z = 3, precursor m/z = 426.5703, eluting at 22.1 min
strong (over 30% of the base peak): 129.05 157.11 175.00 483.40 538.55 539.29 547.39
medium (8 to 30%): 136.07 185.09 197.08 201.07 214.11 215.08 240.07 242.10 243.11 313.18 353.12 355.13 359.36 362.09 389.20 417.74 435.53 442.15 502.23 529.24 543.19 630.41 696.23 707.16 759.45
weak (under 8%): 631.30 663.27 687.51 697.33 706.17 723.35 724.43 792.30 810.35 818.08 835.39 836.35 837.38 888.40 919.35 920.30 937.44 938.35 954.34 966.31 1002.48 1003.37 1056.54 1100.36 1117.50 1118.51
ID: AIQLEYTGARR
Certainty: probable, 90%
Mods: none
Formula: C55H92N18O17
Calculated monoisotopic mass: 1276.6888 Da
Precursor error: +0.2 ppm
Share of listed intensity explained: 50%
Order not shown by the fragments: A1-I2, L4-E5, Y6-R10
Fragment assignments: 136.07 -> imm. Y; 157.11 -> a2 or y1-H2O; 175.00 -> y1; 185.09 -> b2; 242.10 -> y6+++; 313.18 -> b3; 362.09 -> y6++; 417.74 -> y7-H2O++; 442.15 -> y4-NH3; 483.40 -> y8++; 538.55 -> y9-H2O++; 543.19 -> b10-H2O++ or y5-NH3; 547.39 -> y9++; 723.35 -> y6; 835.39 -> y7-NH3

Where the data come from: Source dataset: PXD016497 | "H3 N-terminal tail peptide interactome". Organism(s): Xenopus laevis. Proteins were subjected to digestion with trypsin. The measurements used Orbitrap Fusion as the mass spectrometer and HCD for fragmentation. MS2 resolution: low (0.5 m/z tolerance).